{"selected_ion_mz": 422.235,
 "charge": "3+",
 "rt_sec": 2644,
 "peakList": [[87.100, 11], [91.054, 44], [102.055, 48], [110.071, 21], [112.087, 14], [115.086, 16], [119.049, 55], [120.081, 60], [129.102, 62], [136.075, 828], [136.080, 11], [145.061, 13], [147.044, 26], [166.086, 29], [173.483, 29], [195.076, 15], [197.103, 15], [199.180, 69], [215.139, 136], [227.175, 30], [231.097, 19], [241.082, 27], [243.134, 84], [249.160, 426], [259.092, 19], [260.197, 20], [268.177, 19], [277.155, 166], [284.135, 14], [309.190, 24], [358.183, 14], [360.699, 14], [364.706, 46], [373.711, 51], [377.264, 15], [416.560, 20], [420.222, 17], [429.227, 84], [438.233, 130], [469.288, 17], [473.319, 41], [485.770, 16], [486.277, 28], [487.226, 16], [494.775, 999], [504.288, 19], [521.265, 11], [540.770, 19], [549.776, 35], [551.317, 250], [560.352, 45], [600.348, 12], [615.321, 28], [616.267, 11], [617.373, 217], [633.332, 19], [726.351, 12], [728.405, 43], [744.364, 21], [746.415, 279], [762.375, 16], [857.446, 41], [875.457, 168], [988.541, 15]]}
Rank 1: YLLEEGSGRKL
Confidence: 99%
PTMs: none
Formula: C56H93N15O18
Calculated mass: 1263.6823 Da
Share of listed intensity explained: 86%
Bond coverage: 8 of 10
Precursor neutral mass: 1263.683 Da
Annotated peaks: 260.197 -> y2 +KL; 473.319 -> y4 +GR; 560.352 -> y5 +S; 617.373 -> y6 +G; 309.190 -> y6^2; 746.415 -> y7 +E; 373.711 -> y7^2; 875.457 -> y8 +E; 438.233 -> y8^2; 988.541 -> y9 +L; 494.775 -> y9^2; 551.317 -> y10^2 +L; 277.155 -> b2 +YL; 600.348 -> y6-17; 728.405 -> y7-18; 364.706 -> y7-18^2; 857.446 -> y8-18; 429.227 -> y8-18^2; 485.770 -> y9-18^2; 249.160 -> a2; 416.560 -> parent-17^3; 145.061 -> internal GS; 199.180 -> internal LL-28; 215.139 -> internal LE-28; 227.175 -> internal LL; 231.097 -> internal EE-28; 241.082 -> internal EE-18; 243.134 -> internal LE; 259.092 -> internal EE; 358.183 -> internal GSGR; 102.055 -> imm E; 112.087 -> imm R-17; 136.075 -> imm Y

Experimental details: Organism: Homo sapiens. Digestion: none; peptides measured without protease treatment. Acquisition details: instrument Orbitrap Fusion, fragmentation HCD.